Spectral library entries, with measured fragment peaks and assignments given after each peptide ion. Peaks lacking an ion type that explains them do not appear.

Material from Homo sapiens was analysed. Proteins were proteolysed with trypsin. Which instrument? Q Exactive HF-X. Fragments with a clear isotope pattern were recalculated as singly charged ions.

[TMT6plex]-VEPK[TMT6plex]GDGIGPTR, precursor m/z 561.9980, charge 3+
112.087 3 Imm-R-NH3
158.093 5 y1-NH3+
175.119 23 y1+
230.171 53 intact tag
301.244 13 a1+
329.240 13 b1+
356.194 5 y3-NH3+
413.215 9 y4-NH3+
430.242 5 y4+
430.287 6 a2+
458.282 16 b2+
600.348 45 y6+
627.368 5 internal PK[TMT6plex]GD
772.397 4 y8+
912.593 4 b4+
1084.643 28 b6+
1141.664 20 b7+
1226.709 16 y10+
1226.762 4 a8+
1254.748 7 b8+
1311.771 17 b9+
1337.740 5 y11-H2O+
1355.751 10 y11+
1683.982 100 p+
Confidence: almost certain, 99%

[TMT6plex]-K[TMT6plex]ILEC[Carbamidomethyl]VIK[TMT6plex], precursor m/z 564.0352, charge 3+
133.043 6 Imm-C(cam)
230.171 100 intact tag
232.112 5 internal C[Carbamidomethyl]V-CO
260.107 5 internal C[Carbamidomethyl]V
376.277 73 y1+
489.361 55 y2+
559.435 36 a1+
587.430 54 b1+
672.519 51 a2+
700.513 48 b2+
748.461 25 y4+
785.603 22 a3+
813.598 42 b3+
859.494 3 y5-H2O+
877.504 19 y5+
914.646 29 a4+
942.641 57 b4+
990.588 13 y6+
1074.677 70 a5+
1102.672 99 b5+
1173.745 21 a6+
1201.740 37 b6+
1314.826 15 b7+
Confidence: almost certain, 99%

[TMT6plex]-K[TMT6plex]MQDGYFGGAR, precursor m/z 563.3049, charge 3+
101.071 6 Imm-Q
112.087 4 Imm-R-NH3
120.081 13 Imm-F
136.076 12 Imm-Y
158.093 10 y1-NH3+
175.119 30 y1+
230.171 100 intact tag
286.152 3 y3-NH3+
294.218 4 b1++
343.174 3 y4-NH3+
507.269 3 y5+
559.435 6 a1+
690.476 4 a2+
727.354 17 y7+
818.535 3 a3+
961.556 12 b4+
1018.578 8 b5+
1101.479 3 y10+
1153.647 12 a6+
1181.645 7 b6+
Confidence: almost certain, 99%

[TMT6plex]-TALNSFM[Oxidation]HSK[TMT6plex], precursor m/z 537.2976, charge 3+
110.071 52 Imm-H
120.081 20 Imm-F
230.171 100 intact tag
331.219 4 b1+
376.277 27 y1+
402.256 9 b2+
463.309 26 y2+
515.341 10 b3+
600.367 15 y3+
629.385 15 b4+
683.405 7 y4-CH4SO+
688.421 4 a5+
698.405 7 b5-H2O+
716.416 15 b5+
Confidence: almost certain, 99%